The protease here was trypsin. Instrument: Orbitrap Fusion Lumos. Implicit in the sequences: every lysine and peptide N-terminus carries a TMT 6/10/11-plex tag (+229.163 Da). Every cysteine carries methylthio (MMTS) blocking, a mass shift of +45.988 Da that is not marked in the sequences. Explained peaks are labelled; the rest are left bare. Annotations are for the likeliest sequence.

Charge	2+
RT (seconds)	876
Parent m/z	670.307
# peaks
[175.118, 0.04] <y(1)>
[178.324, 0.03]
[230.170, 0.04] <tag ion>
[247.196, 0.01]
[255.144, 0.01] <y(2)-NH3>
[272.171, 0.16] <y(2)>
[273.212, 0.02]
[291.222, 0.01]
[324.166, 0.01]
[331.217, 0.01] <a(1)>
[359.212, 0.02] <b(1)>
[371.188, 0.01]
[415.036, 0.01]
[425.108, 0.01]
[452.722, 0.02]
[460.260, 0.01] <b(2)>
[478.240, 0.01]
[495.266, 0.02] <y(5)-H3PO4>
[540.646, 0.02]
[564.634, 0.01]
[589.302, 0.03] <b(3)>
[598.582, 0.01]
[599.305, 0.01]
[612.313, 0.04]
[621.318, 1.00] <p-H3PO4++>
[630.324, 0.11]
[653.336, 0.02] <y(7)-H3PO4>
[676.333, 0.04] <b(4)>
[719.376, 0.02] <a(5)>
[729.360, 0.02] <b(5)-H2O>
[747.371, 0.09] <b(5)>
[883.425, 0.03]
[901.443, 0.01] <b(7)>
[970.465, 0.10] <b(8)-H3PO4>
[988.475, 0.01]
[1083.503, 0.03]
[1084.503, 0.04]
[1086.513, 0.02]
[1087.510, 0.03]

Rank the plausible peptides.
ETESAPGS(+79.97)PR, probability 99%